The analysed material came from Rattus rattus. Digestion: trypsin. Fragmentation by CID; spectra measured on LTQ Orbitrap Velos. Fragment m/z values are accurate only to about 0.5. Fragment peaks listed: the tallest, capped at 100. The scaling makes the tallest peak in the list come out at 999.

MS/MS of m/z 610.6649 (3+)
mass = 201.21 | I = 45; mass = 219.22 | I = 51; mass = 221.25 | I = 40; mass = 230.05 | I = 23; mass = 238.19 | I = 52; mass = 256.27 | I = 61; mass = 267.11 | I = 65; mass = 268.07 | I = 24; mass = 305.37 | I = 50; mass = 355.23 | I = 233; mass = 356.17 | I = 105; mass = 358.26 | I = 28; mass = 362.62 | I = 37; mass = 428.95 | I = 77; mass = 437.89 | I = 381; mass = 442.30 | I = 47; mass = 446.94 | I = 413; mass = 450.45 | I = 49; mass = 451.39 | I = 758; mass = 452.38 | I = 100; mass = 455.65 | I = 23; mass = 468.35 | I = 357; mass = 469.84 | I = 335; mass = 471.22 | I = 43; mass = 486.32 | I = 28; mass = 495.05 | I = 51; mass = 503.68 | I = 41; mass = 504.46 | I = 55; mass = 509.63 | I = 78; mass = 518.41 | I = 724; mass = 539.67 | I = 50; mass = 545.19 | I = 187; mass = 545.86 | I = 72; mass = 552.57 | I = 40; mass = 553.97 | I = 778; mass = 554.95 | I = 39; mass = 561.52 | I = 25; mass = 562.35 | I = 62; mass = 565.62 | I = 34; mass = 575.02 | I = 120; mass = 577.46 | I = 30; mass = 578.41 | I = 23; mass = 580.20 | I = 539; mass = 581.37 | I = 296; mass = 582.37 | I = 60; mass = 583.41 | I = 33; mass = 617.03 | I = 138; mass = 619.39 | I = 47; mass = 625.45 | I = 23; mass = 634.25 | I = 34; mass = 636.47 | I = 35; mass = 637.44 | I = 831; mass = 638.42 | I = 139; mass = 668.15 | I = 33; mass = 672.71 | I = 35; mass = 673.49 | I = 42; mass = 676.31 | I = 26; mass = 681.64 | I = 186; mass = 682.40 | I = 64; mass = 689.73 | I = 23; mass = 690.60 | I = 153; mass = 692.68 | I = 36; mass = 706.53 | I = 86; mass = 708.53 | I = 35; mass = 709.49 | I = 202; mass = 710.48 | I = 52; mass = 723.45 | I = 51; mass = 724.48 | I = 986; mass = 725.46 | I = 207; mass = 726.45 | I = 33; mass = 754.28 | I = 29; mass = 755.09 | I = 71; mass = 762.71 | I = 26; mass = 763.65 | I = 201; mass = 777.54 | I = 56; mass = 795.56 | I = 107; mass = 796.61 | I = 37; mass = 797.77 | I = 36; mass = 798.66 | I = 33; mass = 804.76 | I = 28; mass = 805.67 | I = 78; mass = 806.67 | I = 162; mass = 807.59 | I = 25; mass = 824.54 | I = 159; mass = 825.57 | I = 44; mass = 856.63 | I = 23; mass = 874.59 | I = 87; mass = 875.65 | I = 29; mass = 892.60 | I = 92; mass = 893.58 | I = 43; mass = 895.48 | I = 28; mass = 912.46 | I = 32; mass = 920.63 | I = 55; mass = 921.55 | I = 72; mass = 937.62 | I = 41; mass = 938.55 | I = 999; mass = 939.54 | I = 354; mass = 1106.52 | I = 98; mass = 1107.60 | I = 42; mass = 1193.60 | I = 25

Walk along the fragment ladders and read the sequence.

The precursor, m/z 610.6649 with charge state 3+, has neutral mass 1828.973 Da.

Take water plus a proton (19.018) as the start and read the y series from the C-terminus:
y1 451.39: +432.37 = K(+304.21)
y 637.44: +186.05 = a mass that would fit W, or A + D, or E + G, or S + V
y 724.48: +87.04 = S
y 795.56: +71.08 = A
y 892.60: +97.04 = P
End of the y ladder to MH+: 937.38 = an unread stretch

b-ion series, N-terminus onward, starting at 1.007 (a proton):
b1 468.35: +467.34 = Y with the terminal +304.21
b3 709.49: +241.14 = a mass that would fit L/I + Q
b4 824.54: +115.05 = D
b5 938.55: +114.01 = N
b7 1106.52: +167.97 = a mass that would fit A + P
b8 1193.60: +87.08 = S
Last b ion to MH+ minus water: 618.37 = a mass that would fit K(+304.21) + W

Together the steps give [iTRAQ8plex]-Y{241.14}DNPAS{186.05}K[iTRAQ8plex], with each open stretch written as its mass.

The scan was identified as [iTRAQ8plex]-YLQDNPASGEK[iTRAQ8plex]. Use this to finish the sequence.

241.14 = LQ (calculated 241.143)
186.05 = GE (calculated 186.064)
Its calculated mass is 1828.978 Da, and the precursor gives 1828.973.

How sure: almost certain, 99%
Peak annotations: 938.55 b5, 724.48 y4, 637.44 y3, 553.97 b7²⁺, 451.39 y1, 518.41 b6²⁺, 446.94 y6²⁺, 437.89 y6-H2O²⁺, 468.35 b1, 939.54 b5+i, 469.84 b5²⁺, 355.23 b3²⁺, 725.46 y4+i, 709.49 b3, 681.64 b10-H2O²⁺ or y10²⁺, 824.54 b4, 690.60 b10²⁺, 638.42 y3+i, 617.03 b9-H2O²⁺ or y9-NH3²⁺, 795.56 y5, 452.38 y1+i, 1106.52 b7, 892.60 y6, 874.59 y6-H2O, 706.53 y4-H2O, 710.48 b3+i, 619.39 y3-H2O, 825.57 b4+i, 893.58 y6+i, 1107.60 b7+i, 796.61 y5+i, 875.65 y6-H2O+i, 561.52 y8²⁺, 1193.60 b8, 625.45 y9²⁺